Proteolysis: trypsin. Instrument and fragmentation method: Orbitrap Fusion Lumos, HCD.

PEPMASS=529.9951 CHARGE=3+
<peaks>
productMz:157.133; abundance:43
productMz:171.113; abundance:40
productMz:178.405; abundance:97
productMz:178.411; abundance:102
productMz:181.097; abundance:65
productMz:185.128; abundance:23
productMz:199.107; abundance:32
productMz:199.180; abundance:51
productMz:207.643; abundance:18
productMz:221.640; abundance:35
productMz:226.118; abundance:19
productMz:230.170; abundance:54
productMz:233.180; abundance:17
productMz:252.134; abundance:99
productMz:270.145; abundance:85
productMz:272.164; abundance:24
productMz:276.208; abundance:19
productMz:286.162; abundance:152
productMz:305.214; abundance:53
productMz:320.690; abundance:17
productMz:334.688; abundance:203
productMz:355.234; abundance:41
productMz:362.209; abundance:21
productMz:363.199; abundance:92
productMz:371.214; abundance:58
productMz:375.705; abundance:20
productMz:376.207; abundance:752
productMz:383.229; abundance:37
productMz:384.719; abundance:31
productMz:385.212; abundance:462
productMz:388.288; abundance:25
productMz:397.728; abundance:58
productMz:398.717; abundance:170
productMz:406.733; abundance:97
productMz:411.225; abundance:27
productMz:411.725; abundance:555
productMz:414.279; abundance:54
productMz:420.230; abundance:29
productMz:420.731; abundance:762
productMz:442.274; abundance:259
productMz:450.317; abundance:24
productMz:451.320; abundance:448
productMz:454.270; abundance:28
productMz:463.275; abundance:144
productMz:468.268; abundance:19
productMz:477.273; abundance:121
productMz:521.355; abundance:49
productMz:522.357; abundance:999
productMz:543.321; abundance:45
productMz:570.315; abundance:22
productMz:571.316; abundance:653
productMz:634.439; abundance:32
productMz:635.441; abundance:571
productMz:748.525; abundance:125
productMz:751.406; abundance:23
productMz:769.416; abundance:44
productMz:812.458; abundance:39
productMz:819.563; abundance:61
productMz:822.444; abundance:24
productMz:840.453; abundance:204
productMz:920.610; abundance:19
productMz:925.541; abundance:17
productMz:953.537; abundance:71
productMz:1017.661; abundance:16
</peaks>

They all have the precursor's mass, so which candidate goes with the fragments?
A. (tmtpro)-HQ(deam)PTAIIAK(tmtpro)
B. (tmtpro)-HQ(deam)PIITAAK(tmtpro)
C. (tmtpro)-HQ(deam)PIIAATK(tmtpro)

A, namely (tmtpro)-HQ(deam)PTAIIAK(tmtpro).

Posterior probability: 99%
Labelled peaks: y(1) (451.320); y(2) (522.357); y(3) (635.441); y(4) (748.525); y(5) (819.563); y(6) (920.610); y(7) (1017.661); b(1) (442.274); b(1)^2 (221.640); b(2) (571.316); b(2)^2 (286.162); b(3)^2 (334.688); b(4) (769.416); b(4)^2 (385.212); b(5) (840.453); b(5)^2 (420.731); b(6) (953.537); b(6)^2 (477.273); b(4)-18 (751.406); b(4)-18^2 (376.207); b(5)-18 (822.444); b(5)-18^2 (411.725); b(6)-18^2 (468.268); a(1) (414.279); a(2) (543.321); a(5) (812.458); a(6) (925.541); AI-28 internal (157.133); PT-28 internal (171.113); PT-18 internal (181.097); AI internal (185.128); PT internal (199.107); PTA-18 internal (252.134); PTA internal (270.145); PTAI internal (383.229); intact tag (305.214)